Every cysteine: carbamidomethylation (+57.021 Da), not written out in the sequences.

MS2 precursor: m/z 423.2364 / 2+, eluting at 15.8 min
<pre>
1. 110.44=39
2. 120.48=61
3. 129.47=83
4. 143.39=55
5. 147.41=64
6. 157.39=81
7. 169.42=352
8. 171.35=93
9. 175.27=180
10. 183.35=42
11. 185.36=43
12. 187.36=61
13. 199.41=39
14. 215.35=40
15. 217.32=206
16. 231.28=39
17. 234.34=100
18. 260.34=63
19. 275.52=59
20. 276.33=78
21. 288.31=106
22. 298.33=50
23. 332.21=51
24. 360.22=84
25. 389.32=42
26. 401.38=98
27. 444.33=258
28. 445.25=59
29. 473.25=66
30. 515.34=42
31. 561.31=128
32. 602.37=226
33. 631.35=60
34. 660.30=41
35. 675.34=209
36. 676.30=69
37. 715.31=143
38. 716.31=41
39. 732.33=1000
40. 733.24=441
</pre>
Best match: IGNCLLR
Confidence: very high, 99%
Calculated monoisotopic mass: 844.4589 Da | Error: -0.8 ppm | Protein: Integrator complex subunit 3 (IntS3, Q7PLS8) | Position in protein: 735-741 | Organism: Drosophila melanogaster | Stretches of unproven order: none
Peak labels:
a2 143.39
b2 171.35
y1 175.27
y2 288.31
y3 401.38
y4 561.31
y5 675.34
y5 13C 676.30
y6-NH3 715.31
y6-NH3 13C 716.31
y6 732.33
y6 13C 733.24

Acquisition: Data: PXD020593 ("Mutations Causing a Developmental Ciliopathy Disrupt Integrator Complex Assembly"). Species in the dataset: Drosophila melanogaster and Homo sapiens. Peptides were produced with trypsin as the protease. The peptides were measured on Orbitrap Fusion. Low-resolution MS/MS; allow 0.5 m/z on fragment masses.